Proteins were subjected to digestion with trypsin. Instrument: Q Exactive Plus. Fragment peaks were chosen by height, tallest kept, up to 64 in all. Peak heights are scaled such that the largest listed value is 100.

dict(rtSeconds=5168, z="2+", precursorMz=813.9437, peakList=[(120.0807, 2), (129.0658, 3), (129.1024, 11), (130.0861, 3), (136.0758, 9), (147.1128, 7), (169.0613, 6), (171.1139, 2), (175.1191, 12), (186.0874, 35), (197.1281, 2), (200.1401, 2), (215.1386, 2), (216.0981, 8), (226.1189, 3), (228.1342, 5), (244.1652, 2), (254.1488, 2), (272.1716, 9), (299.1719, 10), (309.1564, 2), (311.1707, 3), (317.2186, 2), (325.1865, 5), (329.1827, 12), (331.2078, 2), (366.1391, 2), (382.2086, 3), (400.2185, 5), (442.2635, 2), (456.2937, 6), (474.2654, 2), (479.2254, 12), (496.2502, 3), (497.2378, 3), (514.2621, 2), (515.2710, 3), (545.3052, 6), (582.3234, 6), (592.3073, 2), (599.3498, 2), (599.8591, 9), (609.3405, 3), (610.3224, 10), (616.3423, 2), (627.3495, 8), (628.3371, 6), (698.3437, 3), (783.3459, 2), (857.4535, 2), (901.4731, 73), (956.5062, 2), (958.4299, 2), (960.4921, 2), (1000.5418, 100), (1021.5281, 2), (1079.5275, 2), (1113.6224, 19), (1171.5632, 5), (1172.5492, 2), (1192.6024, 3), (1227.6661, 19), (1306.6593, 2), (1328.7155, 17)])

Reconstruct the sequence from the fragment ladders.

The precursor ion at m/z 813.9437 carries charge 2+, so its neutral mass is 1625.873 Da.

y series, C-terminal residue first, counted from water plus a proton (19.018):
y1 175.1191: +156.1013 = R
y2 272.1716: +97.0525 = P
y4 474.2654: +202.0938 = tentatively A + M, or T + T, order unknown
y5 545.3052: +71.0398 = A
y6 616.3423: +71.0371 = A
y 901.4731: +285.1308 = tentatively E + R, or V + W, order unknown
y 1000.5418: +99.0687 = V
y 1113.6224: +113.0806 = L/I
y 1227.6661: +114.0437 = N
y 1328.7155: +101.0494 = T
MH+ exceeds the last y ion by 298.16, corresponding to an unassigned stretch

Here is the b series, read from the N-terminus and starting from a proton (1.007):
b2 186.0874: +185.0801 = tentatively A + N, or G + Q, order unknown
b3 299.1719: +113.0845 = L/I
b4 400.2185: +101.0466 = T
b5 514.2621: +114.0436 = N
b6 627.3495: +113.0874 = L/I

That gives (185.0801 Da)LTNLV(285.1308 Da)AA(202.0938 Da)PR; these steps do not settle the rest. Mass does not tell L from I, so L stands for either.

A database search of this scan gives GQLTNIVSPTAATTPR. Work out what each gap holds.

The gap of 185.0801 is GQ, calculated 185.080.
The gap of 285.1308 is SPT, calculated 285.132.
The gap of 202.0938 is TT, calculated 202.095.
The peptide's calculated mass is 1625.874 Da.

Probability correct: 0.99
Marked peaks: b2-NH3 169.0613; y1 175.1191; b2 186.0874; internal-LT-H2O 197.1281; internal-NI-CO 200.1401; internal-LT 215.1386; internal-TN 216.0981; internal-NI 228.1342; y2 272.1716; b3 299.1719; internal-LTN-H2O 311.1707; internal-LTN 329.1827; b4-H2O 382.2086; b4 400.2185; internal-LTNI 442.2635; y4 474.2654; b5-H2O 496.2502; b5-NH3 497.2378; b5 514.2621; y5 545.3052; a6 599.3498; b6-H2O 609.3405; b6-NH3 610.3224; y6 616.3423; b6 627.3495; y9 901.4731; y10 1000.5418; y11 1113.6224; y12 1227.6661; y13 1328.7155